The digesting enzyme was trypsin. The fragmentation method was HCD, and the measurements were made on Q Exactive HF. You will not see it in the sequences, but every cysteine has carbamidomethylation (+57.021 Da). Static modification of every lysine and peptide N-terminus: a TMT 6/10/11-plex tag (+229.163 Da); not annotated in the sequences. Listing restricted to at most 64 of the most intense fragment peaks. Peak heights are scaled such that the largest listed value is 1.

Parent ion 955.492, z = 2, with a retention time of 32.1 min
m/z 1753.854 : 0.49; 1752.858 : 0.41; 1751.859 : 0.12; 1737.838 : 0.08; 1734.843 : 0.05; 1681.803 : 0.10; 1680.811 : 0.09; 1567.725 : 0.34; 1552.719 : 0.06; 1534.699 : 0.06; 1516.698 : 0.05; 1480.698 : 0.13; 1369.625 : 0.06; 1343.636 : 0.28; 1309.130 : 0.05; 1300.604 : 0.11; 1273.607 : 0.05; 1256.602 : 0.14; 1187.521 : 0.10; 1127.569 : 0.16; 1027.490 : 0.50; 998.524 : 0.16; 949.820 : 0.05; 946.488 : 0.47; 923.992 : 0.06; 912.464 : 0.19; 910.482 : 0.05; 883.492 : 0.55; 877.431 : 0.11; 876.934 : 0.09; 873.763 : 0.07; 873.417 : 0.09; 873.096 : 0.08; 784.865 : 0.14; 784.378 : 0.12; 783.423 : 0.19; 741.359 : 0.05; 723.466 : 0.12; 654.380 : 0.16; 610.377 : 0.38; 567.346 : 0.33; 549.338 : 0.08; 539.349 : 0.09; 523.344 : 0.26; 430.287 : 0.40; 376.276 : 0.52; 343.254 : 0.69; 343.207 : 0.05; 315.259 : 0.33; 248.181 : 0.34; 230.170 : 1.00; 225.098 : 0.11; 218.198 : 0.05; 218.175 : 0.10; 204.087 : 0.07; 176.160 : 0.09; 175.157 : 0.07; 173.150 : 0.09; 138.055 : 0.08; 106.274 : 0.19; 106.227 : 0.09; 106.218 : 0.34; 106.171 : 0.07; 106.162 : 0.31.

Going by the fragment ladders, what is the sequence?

Given a precursor m/z of 955.492 and a charge of 2+, the neutral mass equals 1908.969 Da.

Starting from water plus a proton (19.018), the y series reads from the C-terminus:
y1 376.276: +357.258 = K(+229.16)
y2 523.344: +147.068 = F
y3 610.377: +87.033 = S
y4 723.466: +113.089 = L/I
y5 883.492: +160.026 = C(+57.02)
y6 998.524: +115.032 = D
y7 1127.569: +129.045 = E
y8 1256.602: +129.033 = E
y9 1343.636: +87.034 = S
y10 1480.698: +137.062 = H
y11 1567.725: +87.027 = S
Spacing between the final y ion and MH+: 342.25 = L/I with the terminal +229.16

b ladder as read from the N-terminus, with a proton (1.007) as the base:
b1 343.254: +342.247 = L/I with the terminal +229.16
b2 430.287: +87.033 = S
b3 567.346: +137.059 = H
b4 654.380: +87.034 = S
b5 783.423: +129.043 = E
b6 912.464: +129.041 = E
b7 1027.490: +115.026 = D
b8 1187.521: +160.031 = C(+57.02)
b9 1300.604: +113.083 = L/I
b11 1534.699: +234.095 = tentatively A + Y, or F + S, or H + P, order unknown
What is left from the last b ion to MH+ less water: 357.27 = K(+229.16)

The peptide ISHSEEDCLSFK is the match, with a theoretical mass of 1908.966 Da. Note that the steps do not separate L from I.

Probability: 0.99
Ions assigned: 230.170 = intact tag | 343.254 = b1 | 883.492 = y5 | 376.276 = y1 | 1027.490 = b7 | 946.488 = p-H2O++ | 430.287 = b2 | 610.377 = y3 | 1567.725 = y11 | 315.259 = a1 | 567.346 = b3 | 1343.636 = y9 | 523.344 = y2 | 912.464 = b6 | 783.423 = b5 | 998.524 = y6 | 1127.569 = y7 | 654.380 = b4 | 1256.602 = y8 | 1480.698 = y10 | 723.466 = y4 | 1300.604 = b9 | 225.098 = int SH | 1187.521 = b8 | 539.349 = a3 | 549.338 = b3-H2O | 1369.625 = b10-H2O | 1534.699 = b11 | 1516.698 = b11-H2O